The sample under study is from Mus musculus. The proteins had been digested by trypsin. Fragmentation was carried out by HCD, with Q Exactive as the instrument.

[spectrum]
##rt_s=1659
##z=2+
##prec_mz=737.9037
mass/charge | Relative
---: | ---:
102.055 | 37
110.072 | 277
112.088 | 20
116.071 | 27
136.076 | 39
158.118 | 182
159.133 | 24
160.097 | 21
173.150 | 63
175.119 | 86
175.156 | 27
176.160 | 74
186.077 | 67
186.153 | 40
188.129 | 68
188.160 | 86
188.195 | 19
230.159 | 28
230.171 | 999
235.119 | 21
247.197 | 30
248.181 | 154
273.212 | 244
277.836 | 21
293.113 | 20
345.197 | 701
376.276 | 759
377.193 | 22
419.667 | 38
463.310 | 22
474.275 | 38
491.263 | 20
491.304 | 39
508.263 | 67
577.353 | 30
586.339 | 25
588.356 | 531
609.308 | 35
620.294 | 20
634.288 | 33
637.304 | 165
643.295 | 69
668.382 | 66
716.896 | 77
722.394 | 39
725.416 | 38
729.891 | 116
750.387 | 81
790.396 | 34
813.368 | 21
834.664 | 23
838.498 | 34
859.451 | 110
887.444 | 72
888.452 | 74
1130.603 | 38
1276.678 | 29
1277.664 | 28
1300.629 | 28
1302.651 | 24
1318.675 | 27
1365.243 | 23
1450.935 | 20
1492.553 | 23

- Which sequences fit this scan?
  (tmt)-N(deam)YELHPDK(tmt) - near certain, 99%

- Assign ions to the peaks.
  tag ion 230.17, y1 376.28, b1 345.20, y3 588.36, immonium H 110.07, b3 637.30, a5 859.45, b4 750.39, b5+i 888.45, b5 887.44, b2 508.26, y2 491.30, a4 722.39, immonium Y 136.08, y4 725.42, y2-NH3 474.28, y7 1130.60, immonium E 102.06, a3 609.31, y5 838.50, HP internal 235.12, YE internal 293.11

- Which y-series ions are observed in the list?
  y1, y2, y3, y4, y5 and y7.

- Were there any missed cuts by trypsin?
  None were missed.